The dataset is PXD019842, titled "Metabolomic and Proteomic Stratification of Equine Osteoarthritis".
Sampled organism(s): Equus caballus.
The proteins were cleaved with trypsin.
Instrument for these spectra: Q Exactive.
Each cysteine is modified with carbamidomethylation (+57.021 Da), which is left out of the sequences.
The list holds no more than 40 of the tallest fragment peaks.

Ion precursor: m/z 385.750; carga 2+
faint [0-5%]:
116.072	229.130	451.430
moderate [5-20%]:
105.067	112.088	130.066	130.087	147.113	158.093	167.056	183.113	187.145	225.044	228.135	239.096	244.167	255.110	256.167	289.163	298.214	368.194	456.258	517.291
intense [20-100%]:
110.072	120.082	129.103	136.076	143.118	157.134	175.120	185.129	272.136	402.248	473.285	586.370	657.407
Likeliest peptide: LALALNR, very high, 99%
Modified residues: none
Chemical formula: C34H63N11O9
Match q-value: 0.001
Fragment matches:
* 175.12 = y1
* 289.16 = y2
* 402.25 = y3
* 473.29 = y4
* 586.37 = y5
* 657.41 = y6
* 185.13 = b2
* 298.21 = b3
* 158.09 = y1-NH3
* 272.14 = y2-NH3
* 456.26 = y4-NH3
* 157.13 = a2
* 228.14 = internal LN
* 256.17 = internal ALA
* 112.09 = immonium R-NH3